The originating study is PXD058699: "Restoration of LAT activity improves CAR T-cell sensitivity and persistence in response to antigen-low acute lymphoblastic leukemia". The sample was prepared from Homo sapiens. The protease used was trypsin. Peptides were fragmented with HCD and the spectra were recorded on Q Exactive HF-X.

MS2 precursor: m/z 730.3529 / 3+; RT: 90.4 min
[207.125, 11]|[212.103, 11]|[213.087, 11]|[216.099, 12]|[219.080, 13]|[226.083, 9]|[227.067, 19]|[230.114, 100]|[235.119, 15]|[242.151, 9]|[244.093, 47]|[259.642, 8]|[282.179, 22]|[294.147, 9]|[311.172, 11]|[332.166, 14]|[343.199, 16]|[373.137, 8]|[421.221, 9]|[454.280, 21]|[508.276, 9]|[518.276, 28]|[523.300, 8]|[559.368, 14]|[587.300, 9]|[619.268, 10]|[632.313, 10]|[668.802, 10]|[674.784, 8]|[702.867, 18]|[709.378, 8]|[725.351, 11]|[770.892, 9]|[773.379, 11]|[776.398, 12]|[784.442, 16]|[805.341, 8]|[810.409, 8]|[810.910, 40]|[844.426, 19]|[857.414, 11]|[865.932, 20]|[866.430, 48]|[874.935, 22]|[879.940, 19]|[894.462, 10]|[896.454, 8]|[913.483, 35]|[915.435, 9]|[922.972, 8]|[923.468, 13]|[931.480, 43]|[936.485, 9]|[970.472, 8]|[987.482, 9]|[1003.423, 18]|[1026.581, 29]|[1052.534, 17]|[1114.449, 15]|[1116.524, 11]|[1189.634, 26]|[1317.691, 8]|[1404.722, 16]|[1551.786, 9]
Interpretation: TQLQS(+79.97)FSQYIENR(+6.02)PEMK(+4.03)
Probability correct: 0.99
Molecular formula: C85[13C]6H140[2H]4N25O33PS | Calculated monoisotopic mass: 2188.0269 Da | Intensity explained: 47% | Backbone bonds with an ion: 10 of 16 | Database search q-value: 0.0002 | Source protein: EH domain-binding protein 1 (EHBP1, Q8NDI1) | Location: 1015-1031 | Precursor neutral mass: 2188.037 Da
Ion assignments: 212.10 b2-H2O; 213.09 b2-NH3; 216.10 int(SQ); 226.08 int(EN-H2O); 230.11 b2; 242.15 int(QL); 244.09 int(EN); 282.18 y2; 343.20 b3; 508.28 y4; 702.87 y11++; 776.40 y12++; 784.44 y6; 810.91 y13-H3PO4++; 874.94 y14-H3PO4++; 896.45 y7-NH3; 913.48 y7; 931.48 y15-H3PO4++; 1189.63 y9; 1317.69 y10; 1404.72 y11; 1551.79 y12